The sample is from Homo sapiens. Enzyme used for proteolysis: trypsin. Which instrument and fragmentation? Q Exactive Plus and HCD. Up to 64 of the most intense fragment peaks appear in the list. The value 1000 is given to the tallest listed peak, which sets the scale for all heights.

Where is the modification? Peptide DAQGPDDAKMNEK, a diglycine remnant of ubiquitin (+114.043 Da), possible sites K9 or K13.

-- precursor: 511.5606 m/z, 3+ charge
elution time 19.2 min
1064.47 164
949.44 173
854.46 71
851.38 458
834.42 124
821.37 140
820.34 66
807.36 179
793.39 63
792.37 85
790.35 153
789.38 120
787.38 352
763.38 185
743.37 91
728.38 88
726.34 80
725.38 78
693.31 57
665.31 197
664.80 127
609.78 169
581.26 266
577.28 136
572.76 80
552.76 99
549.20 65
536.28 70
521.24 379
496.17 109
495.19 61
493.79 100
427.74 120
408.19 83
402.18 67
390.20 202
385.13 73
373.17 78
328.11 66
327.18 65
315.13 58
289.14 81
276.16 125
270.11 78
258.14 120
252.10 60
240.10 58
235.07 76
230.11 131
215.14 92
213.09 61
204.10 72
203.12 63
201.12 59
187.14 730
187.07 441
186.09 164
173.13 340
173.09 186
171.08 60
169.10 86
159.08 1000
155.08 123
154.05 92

It is K9, and not K13, that fits y2 at 276.16 and y4 at 521.24. The modification is assigned to K9: DAQGPDDAK[GG]MNEK.

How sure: 99%
Explained peaks: {"159.08": "a2", "187.07": "b2", "258.14": "y2-H2O", "270.11": "internal-GPD", "276.16": "y2", "315.13": "b3", "328.11": "internal-PDD", "373.17": "y3-NH3", "385.13": "internal-GPDD", "390.20": "y3", "521.24": "y4", "581.26": "y9++", "609.78": "y10++", "664.80": "y11-H2O++", "763.38": "y5", "834.42": "y6", "949.44": "y7", "1064.47": "y8"}